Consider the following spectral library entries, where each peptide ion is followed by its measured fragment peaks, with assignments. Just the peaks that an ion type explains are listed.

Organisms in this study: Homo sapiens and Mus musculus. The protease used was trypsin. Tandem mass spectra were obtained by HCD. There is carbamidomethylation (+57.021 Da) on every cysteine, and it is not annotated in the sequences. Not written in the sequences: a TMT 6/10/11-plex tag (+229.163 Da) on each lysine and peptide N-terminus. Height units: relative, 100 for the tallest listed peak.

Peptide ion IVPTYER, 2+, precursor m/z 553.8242
112.09,4 <R-NH3 immonium>
136.08,32 <Y immonium>
158.09,10 <y1-NH3>
171.11,2 <PT-CO internal>
175.12,95 <y1>
181.10,4 <PT-H2O internal>
199.11,4 <PT internal>
230.17,100 <tag ion>
265.12,5 <TY internal>
287.13,8 <y2-NH3>
293.11,7 <YE internal>
304.16,6 <y2>
315.26,38 <a1>
343.25,69 <b1>
344.16,3 <PTY-H2O internal>
362.17,6 <PTY internal>
414.33,9 <a2>
442.32,75 <b2>
450.20,10 <y3-NH3>
467.22,3 <y3>
491.21,8 <PTYE internal>
544.82,7 <precursor-H2O 2+>
545.31,5 <precursor-NH3 2+>
551.25,3 <y4-NH3>
568.27,5 <y4>
612.43,8 <a4>
622.41,10 <b4-H2O>
640.42,35 <b4>
647.32,3 <y5-H2O>
648.30,21 <y5-NH3>
665.32,45 <y5>
746.39,3 <y6-H2O>
747.37,4 <y6-NH3>
764.39,32 <y6>
775.49,10 <a5>
785.48,3 <b5-H2O>
803.48,14 <b5>
Estimated confidence: 0.99